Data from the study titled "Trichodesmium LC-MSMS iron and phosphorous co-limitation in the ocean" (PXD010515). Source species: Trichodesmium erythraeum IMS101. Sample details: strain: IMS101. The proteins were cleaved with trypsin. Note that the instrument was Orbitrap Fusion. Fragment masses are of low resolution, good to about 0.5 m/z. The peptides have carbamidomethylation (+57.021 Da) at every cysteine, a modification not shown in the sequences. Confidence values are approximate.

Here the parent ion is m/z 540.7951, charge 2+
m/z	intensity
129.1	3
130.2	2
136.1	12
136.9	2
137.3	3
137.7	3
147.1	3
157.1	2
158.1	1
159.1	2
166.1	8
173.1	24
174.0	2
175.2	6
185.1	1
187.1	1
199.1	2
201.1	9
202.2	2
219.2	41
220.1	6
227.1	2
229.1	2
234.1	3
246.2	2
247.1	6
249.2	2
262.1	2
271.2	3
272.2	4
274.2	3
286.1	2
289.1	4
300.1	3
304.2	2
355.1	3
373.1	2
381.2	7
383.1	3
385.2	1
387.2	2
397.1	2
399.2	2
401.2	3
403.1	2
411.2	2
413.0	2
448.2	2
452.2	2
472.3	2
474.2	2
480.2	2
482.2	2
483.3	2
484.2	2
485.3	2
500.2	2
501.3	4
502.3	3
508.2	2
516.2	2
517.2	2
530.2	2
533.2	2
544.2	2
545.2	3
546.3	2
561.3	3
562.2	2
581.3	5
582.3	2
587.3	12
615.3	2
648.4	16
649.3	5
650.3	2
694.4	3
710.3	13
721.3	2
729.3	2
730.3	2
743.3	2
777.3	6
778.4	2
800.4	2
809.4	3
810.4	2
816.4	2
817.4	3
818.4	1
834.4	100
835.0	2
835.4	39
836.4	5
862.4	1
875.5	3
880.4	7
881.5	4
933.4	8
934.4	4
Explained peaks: 175.2 is y1, 274.2 is y2, 387.2 is y3, 501.3 is y4, 648.4 is y5, 777.3 is y6, 834.4 is y7, 933.4 is y8, 247.1 is b2, 694.4 is b6, 817.4 is y7-NH3, 219.2 is a2, 649.3 is y5 isotope, 778.4 is y6 isotope, 818.4 is y7-NH3 isotope, 934.4 is y8 isotope
Interpretation: FVGEFNLVR - high
PTMs: none; Chemical formula: C51H77N13O13; Calculated monoisotopic mass: 1079.5764 Da; Cleavages seen: 8 of 8; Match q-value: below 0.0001; Protein match: MORN motif containing protein (Tery_1013, Q117D4); Residues: 130-138; Residues the ladder does not order: none